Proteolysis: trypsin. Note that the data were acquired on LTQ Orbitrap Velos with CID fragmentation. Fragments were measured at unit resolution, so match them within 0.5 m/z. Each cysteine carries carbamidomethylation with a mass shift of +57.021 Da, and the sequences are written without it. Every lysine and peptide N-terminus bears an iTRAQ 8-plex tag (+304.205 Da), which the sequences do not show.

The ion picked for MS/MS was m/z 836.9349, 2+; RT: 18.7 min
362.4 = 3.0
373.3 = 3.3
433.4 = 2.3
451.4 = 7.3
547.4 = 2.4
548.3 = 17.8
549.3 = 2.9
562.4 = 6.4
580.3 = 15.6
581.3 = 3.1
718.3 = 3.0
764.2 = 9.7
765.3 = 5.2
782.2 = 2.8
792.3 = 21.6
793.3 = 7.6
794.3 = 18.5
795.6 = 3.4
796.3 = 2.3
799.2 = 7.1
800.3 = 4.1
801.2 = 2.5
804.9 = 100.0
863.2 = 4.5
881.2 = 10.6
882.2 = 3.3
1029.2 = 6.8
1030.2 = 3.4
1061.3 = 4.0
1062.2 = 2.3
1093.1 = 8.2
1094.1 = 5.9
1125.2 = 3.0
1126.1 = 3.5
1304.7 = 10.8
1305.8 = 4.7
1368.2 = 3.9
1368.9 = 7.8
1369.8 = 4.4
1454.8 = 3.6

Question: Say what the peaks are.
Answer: y1 = 451.4, y2 = 580.3, y4 = 792.3, b1 = 362.4, b3 = 548.3, b5 = 782.2, b6 = 881.2, y2-H2O = 562.4, b5-H2O = 764.2, b3 M+1 = 549.3, y2 M+1 = 581.3, b5-H2O M+1 = 765.3, y4 M+1 = 793.3, b6 M+1 = 882.2

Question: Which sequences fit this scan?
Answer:
- GADM[Oxidation]SVPDEK: 0.99